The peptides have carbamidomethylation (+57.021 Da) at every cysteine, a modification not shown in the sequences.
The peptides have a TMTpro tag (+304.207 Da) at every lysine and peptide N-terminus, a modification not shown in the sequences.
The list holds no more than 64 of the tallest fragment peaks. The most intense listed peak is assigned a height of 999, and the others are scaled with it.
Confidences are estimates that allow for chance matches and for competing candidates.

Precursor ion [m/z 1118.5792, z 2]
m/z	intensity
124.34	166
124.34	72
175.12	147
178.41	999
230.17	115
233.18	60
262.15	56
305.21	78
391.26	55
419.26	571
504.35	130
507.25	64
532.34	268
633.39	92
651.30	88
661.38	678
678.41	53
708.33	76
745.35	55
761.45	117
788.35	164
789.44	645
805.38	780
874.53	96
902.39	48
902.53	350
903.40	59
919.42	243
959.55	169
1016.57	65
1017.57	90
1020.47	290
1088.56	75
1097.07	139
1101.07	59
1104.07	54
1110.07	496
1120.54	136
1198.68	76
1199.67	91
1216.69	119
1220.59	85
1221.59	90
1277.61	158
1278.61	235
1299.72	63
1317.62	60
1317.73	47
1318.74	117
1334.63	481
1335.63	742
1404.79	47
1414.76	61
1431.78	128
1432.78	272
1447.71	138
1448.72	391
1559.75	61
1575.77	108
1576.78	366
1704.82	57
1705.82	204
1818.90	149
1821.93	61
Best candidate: NLEQLGGTVTNPGGSGTSSR, high, 99%
Modified residues: only the fixed ones
Chemical formula: C85[13C]7H155N27[15N]2O35
Monoisotopic mass: 2235.1416 Da
Precursor error: +1.0 ppm
Share of listed intensity explained: 68%
Cleavages seen: 15 of 19
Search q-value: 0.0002
Protein: Syntaxin-binding protein 2 (STXBP2, Q15833)
Taxon: Homo sapiens
Assignments: y9 (805.38), y15 isotope (1335.63), b3 (661.38), b4 (789.44), b1 (419.26), p-NH3++ (1110.07), y15 (1334.63), b5 (902.53), y11 (1020.47), b2 (532.34), y10 (919.42), y14 isotope (1278.61), b6 (959.55), y9-NH3 (788.35), y14 (1277.61), y1 (175.12), y16 (1447.71), a2 (504.35), b11 (1431.78), b9 (1216.69), a4 (761.45), y17 (1575.77), a5 (874.53), a3 (633.39), b9-H2O isotope (1199.67), y13 isotope (1221.59), y7 (651.30), y13 (1220.59), tag ion (305.21), y8 (708.33), b9-H2O (1198.68), b7 (1016.57), y5 (507.25), b10-H2O (1299.72), y18 (1704.82), y2 (262.15), a1 (391.26), y10-NH3 (902.39), b10 (1317.73)

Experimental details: The sample is from Homo sapiens. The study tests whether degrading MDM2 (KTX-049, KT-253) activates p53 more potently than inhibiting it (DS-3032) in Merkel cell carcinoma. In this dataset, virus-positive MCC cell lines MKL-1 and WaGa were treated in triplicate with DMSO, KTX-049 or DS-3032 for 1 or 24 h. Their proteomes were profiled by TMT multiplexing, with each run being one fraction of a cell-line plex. Enzymatic digestion was performed using trypsin. Data were collected with HCD fragmentation on Orbitrap Fusion Lumos.